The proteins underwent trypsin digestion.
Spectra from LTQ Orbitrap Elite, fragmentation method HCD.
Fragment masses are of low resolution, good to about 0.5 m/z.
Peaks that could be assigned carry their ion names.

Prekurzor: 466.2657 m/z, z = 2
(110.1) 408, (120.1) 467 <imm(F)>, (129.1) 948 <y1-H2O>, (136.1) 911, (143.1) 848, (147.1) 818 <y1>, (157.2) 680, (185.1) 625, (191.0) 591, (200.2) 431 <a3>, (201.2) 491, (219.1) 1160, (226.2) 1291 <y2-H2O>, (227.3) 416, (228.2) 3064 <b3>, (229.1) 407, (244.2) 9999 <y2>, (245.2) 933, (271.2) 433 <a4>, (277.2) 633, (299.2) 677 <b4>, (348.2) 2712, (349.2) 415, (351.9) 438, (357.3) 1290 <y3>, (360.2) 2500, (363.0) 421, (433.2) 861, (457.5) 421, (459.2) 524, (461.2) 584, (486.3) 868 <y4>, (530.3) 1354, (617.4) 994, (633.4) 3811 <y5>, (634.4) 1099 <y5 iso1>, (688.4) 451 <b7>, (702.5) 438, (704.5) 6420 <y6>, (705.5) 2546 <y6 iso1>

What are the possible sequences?
GGIAFEIPK, confident, 99%